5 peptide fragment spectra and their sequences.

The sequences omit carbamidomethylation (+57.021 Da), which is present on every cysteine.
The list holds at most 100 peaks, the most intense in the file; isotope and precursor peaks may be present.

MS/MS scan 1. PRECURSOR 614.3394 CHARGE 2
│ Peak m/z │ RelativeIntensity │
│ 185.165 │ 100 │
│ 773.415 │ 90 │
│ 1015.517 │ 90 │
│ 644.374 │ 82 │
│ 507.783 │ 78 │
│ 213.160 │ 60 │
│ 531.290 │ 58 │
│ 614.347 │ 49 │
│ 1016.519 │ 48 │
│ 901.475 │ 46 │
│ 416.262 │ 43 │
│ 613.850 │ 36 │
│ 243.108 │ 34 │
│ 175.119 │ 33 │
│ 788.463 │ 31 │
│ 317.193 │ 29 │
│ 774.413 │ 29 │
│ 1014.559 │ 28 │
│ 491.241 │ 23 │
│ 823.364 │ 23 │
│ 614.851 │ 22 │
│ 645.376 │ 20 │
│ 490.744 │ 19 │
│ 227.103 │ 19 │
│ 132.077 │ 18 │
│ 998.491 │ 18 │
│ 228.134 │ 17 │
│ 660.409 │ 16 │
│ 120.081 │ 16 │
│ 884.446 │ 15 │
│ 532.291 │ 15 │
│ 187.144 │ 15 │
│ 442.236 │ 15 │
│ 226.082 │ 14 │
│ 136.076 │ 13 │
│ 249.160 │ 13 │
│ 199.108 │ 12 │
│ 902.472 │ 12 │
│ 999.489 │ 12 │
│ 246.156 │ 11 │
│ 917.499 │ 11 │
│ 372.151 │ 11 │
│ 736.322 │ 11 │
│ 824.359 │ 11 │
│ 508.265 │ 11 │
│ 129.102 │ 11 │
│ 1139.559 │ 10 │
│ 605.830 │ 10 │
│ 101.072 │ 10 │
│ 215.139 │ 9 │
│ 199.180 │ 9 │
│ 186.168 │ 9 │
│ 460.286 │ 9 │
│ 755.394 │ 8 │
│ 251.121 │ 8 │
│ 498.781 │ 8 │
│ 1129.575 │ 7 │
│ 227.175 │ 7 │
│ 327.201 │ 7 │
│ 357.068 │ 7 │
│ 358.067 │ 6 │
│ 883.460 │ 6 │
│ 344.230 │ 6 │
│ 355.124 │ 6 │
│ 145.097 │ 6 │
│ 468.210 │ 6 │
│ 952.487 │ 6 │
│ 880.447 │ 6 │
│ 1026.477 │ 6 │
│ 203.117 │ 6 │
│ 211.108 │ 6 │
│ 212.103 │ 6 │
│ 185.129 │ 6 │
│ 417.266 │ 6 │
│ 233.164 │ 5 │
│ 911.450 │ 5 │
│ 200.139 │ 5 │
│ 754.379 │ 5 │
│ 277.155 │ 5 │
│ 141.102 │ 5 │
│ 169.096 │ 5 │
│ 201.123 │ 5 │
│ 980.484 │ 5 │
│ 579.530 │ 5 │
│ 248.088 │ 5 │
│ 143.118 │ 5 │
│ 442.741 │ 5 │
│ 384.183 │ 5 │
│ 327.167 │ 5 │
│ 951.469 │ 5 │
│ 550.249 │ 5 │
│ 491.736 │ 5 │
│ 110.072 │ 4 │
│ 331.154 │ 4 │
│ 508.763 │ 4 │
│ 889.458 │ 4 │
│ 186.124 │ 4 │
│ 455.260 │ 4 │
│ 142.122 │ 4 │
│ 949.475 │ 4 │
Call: VLNQELDVAAR
Conf.: 99%
Alternative assignments: n/a
Peak identities: a2 = 185.17, y7 = 773.42, y9 = 1015.52, y6 = 644.37, b2 = 213.16, y5 = 531.29, y9+i = 1016.52, y8 = 901.48, y4 = 416.26, internal-NQ = 243.11, y1 = 175.12, y3 = 317.19, y7+i = 774.41, y6+i = 645.38, y9-NH3 = 998.49, internal-LN = 228.13, y8-NH3 = 884.45, y5+i = 532.29, y8-H2O²⁺ = 442.24, y8+i = 902.47, y9-NH3+i = 999.49, y2 = 246.16, internal-NQE = 372.15, y9²⁺ = 508.27, prec-NH3²⁺ = 605.83, imm(Q) = 101.07, a2+i = 186.17, b3 = 327.20, y8-H2O = 883.46, y4+i = 417.27, internal-LN-CO = 200.14, y8-H2O²⁺+i = 442.74, y9²⁺+i = 508.76, b4 = 455.26

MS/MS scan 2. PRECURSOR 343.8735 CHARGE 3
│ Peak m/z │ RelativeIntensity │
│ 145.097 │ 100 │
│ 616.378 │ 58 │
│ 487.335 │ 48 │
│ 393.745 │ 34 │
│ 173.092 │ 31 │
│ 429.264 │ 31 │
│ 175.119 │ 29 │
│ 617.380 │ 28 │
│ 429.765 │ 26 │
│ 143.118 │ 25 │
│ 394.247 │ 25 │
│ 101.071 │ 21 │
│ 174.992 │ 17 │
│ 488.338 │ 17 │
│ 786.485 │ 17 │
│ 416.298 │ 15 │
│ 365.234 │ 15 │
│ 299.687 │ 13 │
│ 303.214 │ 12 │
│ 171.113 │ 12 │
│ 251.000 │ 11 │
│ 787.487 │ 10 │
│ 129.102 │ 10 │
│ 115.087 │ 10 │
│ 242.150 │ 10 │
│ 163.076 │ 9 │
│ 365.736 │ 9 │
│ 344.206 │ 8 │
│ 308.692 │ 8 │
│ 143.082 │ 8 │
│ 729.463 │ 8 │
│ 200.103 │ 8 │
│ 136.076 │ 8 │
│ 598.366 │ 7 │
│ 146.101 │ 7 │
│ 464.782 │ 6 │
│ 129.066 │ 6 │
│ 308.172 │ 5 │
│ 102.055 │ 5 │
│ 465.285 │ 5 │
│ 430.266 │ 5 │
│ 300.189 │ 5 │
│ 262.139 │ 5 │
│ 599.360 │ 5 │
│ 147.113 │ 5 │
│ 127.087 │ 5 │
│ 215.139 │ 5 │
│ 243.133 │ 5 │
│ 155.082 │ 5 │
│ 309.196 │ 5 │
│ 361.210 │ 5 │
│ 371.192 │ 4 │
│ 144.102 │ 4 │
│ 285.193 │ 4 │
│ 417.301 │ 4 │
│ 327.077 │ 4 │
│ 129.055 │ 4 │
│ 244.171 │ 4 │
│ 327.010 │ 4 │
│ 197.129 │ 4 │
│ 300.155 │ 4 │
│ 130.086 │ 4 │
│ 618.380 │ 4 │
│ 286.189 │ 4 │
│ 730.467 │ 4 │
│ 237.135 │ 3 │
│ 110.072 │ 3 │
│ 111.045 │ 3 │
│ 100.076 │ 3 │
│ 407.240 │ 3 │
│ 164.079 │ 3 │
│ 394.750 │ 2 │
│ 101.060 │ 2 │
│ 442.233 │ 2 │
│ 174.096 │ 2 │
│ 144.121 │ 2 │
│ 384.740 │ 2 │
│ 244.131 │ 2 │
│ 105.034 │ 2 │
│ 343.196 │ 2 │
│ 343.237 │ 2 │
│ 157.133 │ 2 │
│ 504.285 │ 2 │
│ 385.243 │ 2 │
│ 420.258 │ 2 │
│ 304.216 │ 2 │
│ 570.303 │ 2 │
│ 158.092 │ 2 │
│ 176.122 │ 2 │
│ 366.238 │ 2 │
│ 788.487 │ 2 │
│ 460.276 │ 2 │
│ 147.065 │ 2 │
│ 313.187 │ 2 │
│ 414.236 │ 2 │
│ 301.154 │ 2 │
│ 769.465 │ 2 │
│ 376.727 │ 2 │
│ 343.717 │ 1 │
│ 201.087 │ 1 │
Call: TAAGLEAIKR
Conf.: 99%
Alternative assignments: n/a
Peak identities: a2 = 145.10, y5 = 616.38, y4 = 487.34, y7²⁺ = 393.75, b2 = 173.09, y8²⁺ = 429.26, y1 = 175.12, y5+i = 617.38, y8²⁺+i = 429.77, internal-GL-CO = 143.12, y7²⁺+i = 394.25, internal-AG-CO = 101.07, y4+i = 488.34, y7 = 786.49, y3 = 416.30, y6²⁺ = 365.23, y5-H2O²⁺ = 299.69, y2 = 303.21, internal-GL = 171.11, y7+i = 787.49, internal-AA-CO = 115.09, internal-AGL = 242.15, y6²⁺+i = 365.74, y5²⁺ = 308.69, internal-AA = 143.08, y6 = 729.46, internal-AAG = 200.10, y5-H2O = 598.37, a2+i = 146.10, y9²⁺ = 464.78, internal-AG = 129.07, imm(E) = 102.06, y9²⁺+i = 465.29, y8²⁺+2i = 430.27, y5-H2O²⁺+i = 300.19, internal-LE-CO = 215.14, internal-LE = 243.13, b2-H2O = 155.08, y5²⁺+i = 309.20, internal-AGLE = 371.19, y3+i = 417.30, y4²⁺ = 244.17, internal-GLE = 300.16, y5+2i = 618.38, y2-NH3 = 286.19, y6+i = 730.47, y7²⁺+2i = 394.75, b2+i = 174.10, internal-GL-CO+i = 144.12, y7-H2O²⁺ = 384.74, b3 = 244.13, y7-H2O²⁺+i = 385.24, y8-H2O²⁺ = 420.26, y2+i = 304.22, y1-NH3 = 158.09, y1+i = 176.12, y6²⁺+2i = 366.24, y7+2i = 788.49, internal-AAGL = 313.19, b5 = 414.24, b4 = 301.15, internal-EA = 201.09

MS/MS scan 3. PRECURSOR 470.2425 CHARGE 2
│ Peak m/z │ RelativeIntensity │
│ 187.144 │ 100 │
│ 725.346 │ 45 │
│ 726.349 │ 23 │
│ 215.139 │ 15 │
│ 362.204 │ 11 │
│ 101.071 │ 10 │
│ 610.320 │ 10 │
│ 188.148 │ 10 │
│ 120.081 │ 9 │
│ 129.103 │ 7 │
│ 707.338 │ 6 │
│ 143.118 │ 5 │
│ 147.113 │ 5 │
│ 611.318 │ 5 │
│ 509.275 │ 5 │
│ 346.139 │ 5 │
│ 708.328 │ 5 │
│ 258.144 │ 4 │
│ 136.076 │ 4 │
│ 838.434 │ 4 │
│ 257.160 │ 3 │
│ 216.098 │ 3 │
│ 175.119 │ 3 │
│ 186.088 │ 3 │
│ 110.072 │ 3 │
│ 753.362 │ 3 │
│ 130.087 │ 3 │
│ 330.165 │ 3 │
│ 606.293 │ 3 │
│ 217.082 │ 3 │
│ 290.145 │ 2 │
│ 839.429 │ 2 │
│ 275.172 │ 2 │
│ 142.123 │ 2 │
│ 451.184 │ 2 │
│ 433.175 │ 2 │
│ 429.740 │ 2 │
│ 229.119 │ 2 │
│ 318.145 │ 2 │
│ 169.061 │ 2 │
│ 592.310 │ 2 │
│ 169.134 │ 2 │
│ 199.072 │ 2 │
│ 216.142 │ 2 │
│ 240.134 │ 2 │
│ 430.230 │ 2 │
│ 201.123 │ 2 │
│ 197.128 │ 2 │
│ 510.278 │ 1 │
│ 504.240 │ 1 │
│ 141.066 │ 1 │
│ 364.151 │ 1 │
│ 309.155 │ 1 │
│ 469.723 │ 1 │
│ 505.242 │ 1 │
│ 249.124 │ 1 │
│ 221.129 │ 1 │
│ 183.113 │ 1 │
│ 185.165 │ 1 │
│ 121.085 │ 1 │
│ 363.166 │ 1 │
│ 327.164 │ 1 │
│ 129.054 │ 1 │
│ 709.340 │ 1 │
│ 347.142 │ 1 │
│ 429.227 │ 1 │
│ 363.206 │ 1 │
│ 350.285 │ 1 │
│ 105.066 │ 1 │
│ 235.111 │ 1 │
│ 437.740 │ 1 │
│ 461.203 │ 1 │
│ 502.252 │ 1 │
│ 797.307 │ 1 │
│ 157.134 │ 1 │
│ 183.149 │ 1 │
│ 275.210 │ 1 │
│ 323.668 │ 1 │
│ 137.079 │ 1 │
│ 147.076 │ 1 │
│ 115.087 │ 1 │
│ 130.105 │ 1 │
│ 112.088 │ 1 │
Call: TLDTFSQK
Conf.: 99%
Alternative assignments: n/a
Peak identities: a2 = 187.14, y6 = 725.35, y6+i = 726.35, b2 = 215.14, y3 = 362.20, imm(Q) = 101.07, y5 = 610.32, a2+i = 188.15, imm(F) = 120.08, y1-H2O = 129.10, y6-H2O = 707.34, y1 = 147.11, y5+i = 611.32, y4 = 509.28, internal-DTF-H2O = 346.14, y6-NH3 = 708.33, y2-NH3 = 258.14, y7 = 838.43, y2-H2O = 257.16, internal-SQ = 216.10, y1-NH3 = 130.09, b3 = 330.17, internal-DT = 217.08, y2 = 275.17, internal-DTFS = 451.18, internal-LD = 229.12, y5-H2O = 592.31, internal-DT-H2O = 199.07, b2+i = 216.14, internal-LD-CO = 201.12, b2-H2O = 197.13, y4+i = 510.28, internal-DTF = 364.15, internal-TF = 249.12, internal-TF-CO = 221.13, imm(F)+i = 121.09, internal-FSQ = 363.17, internal-DTF-H2O+i = 347.14, y3+i = 363.21, y1-H2O+i = 130.11

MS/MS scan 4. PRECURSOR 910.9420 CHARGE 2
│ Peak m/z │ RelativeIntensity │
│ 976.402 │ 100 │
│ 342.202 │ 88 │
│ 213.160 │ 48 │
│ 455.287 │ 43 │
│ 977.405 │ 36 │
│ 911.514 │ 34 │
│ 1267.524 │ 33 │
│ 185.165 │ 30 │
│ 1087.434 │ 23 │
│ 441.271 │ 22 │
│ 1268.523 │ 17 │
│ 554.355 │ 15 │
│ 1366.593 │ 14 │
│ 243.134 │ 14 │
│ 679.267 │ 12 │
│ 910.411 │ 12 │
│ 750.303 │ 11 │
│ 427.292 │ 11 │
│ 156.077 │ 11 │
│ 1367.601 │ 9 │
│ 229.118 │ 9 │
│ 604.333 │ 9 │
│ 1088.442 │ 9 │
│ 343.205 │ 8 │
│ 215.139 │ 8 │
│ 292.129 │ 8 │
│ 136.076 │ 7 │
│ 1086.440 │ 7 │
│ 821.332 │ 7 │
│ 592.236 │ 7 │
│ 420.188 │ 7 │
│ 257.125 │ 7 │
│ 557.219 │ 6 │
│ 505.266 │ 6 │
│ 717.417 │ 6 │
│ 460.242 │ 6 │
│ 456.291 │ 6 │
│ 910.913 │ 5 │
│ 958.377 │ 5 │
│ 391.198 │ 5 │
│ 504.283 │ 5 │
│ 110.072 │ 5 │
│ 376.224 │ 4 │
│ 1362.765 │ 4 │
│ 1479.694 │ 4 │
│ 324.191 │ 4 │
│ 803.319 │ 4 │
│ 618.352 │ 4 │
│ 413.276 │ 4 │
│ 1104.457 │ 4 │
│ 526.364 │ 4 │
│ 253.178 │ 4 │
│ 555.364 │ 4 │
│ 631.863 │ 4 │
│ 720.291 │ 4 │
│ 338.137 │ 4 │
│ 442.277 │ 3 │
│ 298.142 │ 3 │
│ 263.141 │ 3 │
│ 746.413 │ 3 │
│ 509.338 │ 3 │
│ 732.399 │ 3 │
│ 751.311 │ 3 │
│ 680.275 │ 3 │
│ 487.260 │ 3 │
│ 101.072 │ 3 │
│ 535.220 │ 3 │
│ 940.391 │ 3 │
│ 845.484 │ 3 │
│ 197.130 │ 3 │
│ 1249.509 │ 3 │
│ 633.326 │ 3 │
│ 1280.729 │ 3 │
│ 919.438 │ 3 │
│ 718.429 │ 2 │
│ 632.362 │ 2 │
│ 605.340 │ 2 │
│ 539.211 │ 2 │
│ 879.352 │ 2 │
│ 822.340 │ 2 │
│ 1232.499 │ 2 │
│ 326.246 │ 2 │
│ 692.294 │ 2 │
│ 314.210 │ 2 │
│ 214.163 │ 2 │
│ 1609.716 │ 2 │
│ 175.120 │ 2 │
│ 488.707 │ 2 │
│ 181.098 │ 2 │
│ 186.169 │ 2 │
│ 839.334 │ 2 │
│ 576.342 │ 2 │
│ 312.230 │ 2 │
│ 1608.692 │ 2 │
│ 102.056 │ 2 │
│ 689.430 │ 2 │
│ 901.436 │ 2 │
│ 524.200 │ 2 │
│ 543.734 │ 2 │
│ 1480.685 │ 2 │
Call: IVEIVYQPEASGDYTH
Conf.: 99%
Alternative assignments: n/a
Peak identities: y9 = 976.40, b3 = 342.20, b2 = 213.16, b4 = 455.29, y9+i = 977.41, y11 = 1267.52, a2 = 185.17, y10-NH3 = 1087.43, internal-VEIV = 441.27, y11+i = 1268.52, b5 = 554.36, y12 = 1366.59, internal-EI = 243.13, y6 = 679.27, y7 = 750.30, a4 = 427.29, y1 = 156.08, y12+i = 1367.60, internal-VE = 229.12, y10-NH3+i = 1088.44, b3+i = 343.21, internal-EI-CO = 215.14, internal-YQ = 292.13, imm(Y) = 136.08, y10-H2O = 1086.44, y5 = 592.24, y3 = 420.19, y2 = 257.13, internal-PEASGD = 557.22, internal-EIVY = 505.27, b6 = 717.42, b4+i = 456.29, internal-VYQ = 391.20, internal-IVYQ = 504.28, imm(H) = 110.07, internal-IVY = 376.22, y13 = 1479.69, b3-H2O = 324.19, y10 = 1104.46, a5 = 526.36, internal-VEIV+i = 442.28, internal-PEA = 298.14, internal-VY = 263.14, y7+i = 751.31, y6+i = 680.28, imm(Q) = 101.07, y4 = 535.22, b7 = 845.48, y11-H2O = 1249.51, y8 = 879.35, a3 = 314.21, b2+i = 214.16, y9²⁺ = 488.71, a2+i = 186.17, imm(E) = 102.06, y10-H2O²⁺ = 543.73, y13+i = 1480.69

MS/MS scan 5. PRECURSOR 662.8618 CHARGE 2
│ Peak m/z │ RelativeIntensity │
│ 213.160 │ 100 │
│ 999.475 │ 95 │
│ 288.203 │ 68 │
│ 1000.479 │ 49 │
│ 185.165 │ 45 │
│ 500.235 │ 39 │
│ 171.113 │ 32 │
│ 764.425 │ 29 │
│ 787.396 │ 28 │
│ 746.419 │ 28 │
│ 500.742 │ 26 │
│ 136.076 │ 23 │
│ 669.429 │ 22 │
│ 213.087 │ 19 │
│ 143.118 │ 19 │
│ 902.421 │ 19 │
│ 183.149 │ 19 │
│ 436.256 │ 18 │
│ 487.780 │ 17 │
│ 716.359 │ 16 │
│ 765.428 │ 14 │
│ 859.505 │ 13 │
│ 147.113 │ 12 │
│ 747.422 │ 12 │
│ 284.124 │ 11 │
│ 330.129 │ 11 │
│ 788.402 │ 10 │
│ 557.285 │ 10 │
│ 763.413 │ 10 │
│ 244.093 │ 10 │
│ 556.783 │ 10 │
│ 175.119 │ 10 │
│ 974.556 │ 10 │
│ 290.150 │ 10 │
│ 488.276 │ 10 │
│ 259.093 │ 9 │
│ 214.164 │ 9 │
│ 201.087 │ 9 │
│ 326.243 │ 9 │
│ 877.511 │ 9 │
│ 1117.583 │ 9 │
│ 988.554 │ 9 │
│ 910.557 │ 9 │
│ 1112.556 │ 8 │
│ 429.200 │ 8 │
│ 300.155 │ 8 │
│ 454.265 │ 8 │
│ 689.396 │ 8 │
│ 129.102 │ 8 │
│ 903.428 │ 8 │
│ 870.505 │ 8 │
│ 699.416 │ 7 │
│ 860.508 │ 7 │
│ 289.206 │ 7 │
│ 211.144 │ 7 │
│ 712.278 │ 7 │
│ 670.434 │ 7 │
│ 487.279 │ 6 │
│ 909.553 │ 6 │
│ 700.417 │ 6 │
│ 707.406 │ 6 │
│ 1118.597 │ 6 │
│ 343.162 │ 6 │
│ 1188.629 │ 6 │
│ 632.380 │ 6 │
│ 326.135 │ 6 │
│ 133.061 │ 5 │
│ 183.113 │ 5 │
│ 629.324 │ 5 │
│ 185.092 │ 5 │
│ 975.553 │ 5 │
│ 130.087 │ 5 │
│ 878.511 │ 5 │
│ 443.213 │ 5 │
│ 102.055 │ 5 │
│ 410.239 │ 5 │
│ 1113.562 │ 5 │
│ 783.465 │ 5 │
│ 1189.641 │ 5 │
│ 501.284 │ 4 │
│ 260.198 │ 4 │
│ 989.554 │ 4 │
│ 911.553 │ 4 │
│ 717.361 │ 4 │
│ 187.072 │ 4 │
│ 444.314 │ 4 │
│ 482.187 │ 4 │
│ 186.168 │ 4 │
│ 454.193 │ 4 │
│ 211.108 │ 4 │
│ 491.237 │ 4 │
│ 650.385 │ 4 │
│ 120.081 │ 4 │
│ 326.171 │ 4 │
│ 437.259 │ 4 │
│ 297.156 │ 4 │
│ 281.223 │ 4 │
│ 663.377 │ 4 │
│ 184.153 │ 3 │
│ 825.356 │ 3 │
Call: VLLPDASEPDIR
Conf.: 99%
Alternative assignments: n/a
Peak identities: b2 = 213.16, y9 = 999.48, y2 = 288.20, y9+i = 1000.48, a2 = 185.17, y9²⁺ = 500.24, y7 = 787.40, internal-PD = 213.09, y8 = 902.42, internal-LP-CO = 183.15, y6 = 716.36, internal-PDA = 284.12, y7+i = 788.40, y10²⁺+i = 557.29, y10²⁺ = 556.78, y1 = 175.12, b2+i = 214.16, b3 = 326.24, y10 = 1112.56, y8+i = 903.43, y2+i = 289.21, internal-LP = 211.14, y5 = 629.32, internal-PD-CO = 185.09, imm(E) = 102.06, y10+i = 1113.56, y6+i = 717.36, internal-DA = 187.07, a2+i = 186.17, y9-H2O²⁺ = 491.24, internal-LPD = 326.17, internal-LP-CO+i = 184.15

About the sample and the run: The study covers Homo sapiens and Burkholderia thailandensis. Click reaction with biotin-alkyne and streptavidin enrichment; short SDS-PAGE lane cut into 10 bands, in-gel trypsin digestion; nanoLC C18 coupled to Q Exactive, data-dependent top-15, label-free spectral counting. The sample was digested using trypsin. Mass spectrometer used: Q Exactive.